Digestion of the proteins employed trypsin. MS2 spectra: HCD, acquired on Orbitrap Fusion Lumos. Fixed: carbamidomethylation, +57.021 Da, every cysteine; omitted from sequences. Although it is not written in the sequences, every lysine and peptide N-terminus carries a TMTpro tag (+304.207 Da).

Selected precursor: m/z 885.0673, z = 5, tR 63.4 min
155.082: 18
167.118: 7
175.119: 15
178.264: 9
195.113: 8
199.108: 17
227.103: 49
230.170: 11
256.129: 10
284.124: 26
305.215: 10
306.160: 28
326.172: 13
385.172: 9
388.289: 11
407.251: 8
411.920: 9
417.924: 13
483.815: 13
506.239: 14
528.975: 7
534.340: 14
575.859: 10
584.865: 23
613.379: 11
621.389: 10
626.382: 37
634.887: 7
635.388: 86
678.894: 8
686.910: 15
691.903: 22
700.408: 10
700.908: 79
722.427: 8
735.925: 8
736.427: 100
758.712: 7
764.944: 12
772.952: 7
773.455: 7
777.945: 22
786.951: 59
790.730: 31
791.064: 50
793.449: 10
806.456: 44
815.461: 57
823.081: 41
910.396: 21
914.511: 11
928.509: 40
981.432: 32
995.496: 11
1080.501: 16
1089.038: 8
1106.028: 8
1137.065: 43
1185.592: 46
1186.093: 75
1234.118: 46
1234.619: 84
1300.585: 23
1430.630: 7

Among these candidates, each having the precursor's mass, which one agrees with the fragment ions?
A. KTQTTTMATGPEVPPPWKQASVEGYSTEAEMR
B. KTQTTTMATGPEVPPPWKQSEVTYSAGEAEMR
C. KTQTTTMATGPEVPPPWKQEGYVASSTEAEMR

C (KTQTTTMATGPEVPPPWKQEGYVASSTEAEMR). Matched b and y ions stand at 18 for A, 18 for B and 22 for C.

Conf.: high
Peak identities: b8++ at 736.427, b6++ at 635.388, y19++ iso1 at 1234.619, b7++ at 700.908, y18++ iso1 at 1186.093, b9++ at 786.951, b10++ at 815.461, y18+++ iso1 at 791.064, int(PE) at 227.103, y19++ at 1234.118, y18++ at 1185.592, b10-H2O++ at 806.456, y17++ at 1137.065, y19+++ at 823.081, b12++ at 928.509, b6-H2O++ at 626.382, y9+ at 981.432, y18+++ at 790.730, y2+ at 306.160, int(GPE) at 284.124, b5++ at 584.865, y12+ at 1300.585, b7-H2O++ at 691.903, b9-H2O++ at 777.945, y8+ at 910.396, int(GP) at 155.082, int(PE-CO) at 199.108, y10+ at 1080.501, y1+ at 175.119, b4++ at 534.340, y4+ at 506.239, b3++ at 483.815, int(PEV) at 326.172, y15++ at 995.496, int(TGP) at 256.129, intact tag at 305.215, b5-H2O++ at 575.859, int(TGPE) at 385.172, int(PP) at 195.113, int(PP-CO) at 167.118